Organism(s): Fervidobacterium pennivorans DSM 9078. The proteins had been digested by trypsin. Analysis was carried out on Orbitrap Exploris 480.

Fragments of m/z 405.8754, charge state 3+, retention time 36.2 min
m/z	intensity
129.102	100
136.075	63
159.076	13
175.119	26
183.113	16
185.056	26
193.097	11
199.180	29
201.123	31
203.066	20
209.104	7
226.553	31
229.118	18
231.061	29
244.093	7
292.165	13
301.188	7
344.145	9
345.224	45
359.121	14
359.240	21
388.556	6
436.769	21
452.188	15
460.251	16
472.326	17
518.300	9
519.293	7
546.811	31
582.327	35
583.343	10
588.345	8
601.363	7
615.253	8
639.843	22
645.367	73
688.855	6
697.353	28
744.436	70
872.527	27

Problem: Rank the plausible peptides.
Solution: HADAGYEIAIR (firm, 99%)

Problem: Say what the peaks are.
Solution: {"immonium Y": 136.08, "y1": 175.12, "b2": 209.10, "y5²⁺": 301.19, "y3": 359.24, "b5": 452.19, "y4": 472.33, "y5": 601.36, "b6": 615.25}